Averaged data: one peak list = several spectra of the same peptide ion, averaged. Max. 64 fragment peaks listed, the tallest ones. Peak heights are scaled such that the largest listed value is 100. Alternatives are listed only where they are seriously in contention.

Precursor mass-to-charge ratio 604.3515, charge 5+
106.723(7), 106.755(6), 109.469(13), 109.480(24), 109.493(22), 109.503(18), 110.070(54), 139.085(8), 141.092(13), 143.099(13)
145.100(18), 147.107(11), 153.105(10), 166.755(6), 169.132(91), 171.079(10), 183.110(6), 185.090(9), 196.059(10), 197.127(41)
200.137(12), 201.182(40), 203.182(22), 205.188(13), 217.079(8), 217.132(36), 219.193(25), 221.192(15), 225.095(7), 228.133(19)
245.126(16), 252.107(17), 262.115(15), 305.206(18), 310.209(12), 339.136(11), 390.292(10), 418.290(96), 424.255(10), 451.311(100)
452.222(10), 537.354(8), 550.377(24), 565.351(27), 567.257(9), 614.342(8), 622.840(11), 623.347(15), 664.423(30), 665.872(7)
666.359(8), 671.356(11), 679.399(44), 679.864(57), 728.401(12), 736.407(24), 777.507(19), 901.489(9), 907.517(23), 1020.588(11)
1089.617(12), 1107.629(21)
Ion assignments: 451.311 is y1; 550.377 is y2; 664.423 is y3; 777.507 is y4; 418.290 is b1; 565.351 is b2; 679.399 is b3; 907.517 is b5; 1020.588 is b6; 1107.629 is b7; 622.840 is b8²⁺; 679.864 is b9²⁺; 736.407 is b10²⁺; 1089.617 is b7-H2O; 671.356 is b9-NH3²⁺; 390.292 is a1; 537.354 is a2; 169.132 is PV-CO internal; 197.127 is PV internal; 200.137 is NL-CO internal; 217.079 is TD internal; 217.132 is PF-CO internal; 225.095 is SH internal; 228.133 is NL internal; 245.126 is PF internal; 252.107 is HN internal; 262.115 is FN internal; 310.209 is PVL internal; 339.136 is SHN internal; 424.255 is PVLN internal; 452.222 is LSHN internal; 110.070 is immonium H; 305.206 is intact tag; 623.347 is b8²⁺ iso1
Candidate: (itraq8)-IFNLDLSHNLLTDPFPVLNVK(itraq8) (prob. 0.99)
Modifications: an iTRAQ 8-plex tag on the N-terminus and an iTRAQ 8-plex tag on K21; Molecular formula: C127[13C]14H225N33[15N]2O37; Monoisotopic mass: 3016.7211 Da; Intensity explained: 71%; Bonds covered: 13 of 20

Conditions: Species of origin: Arabidopsis thaliana. Acquired with HCD fragmentation.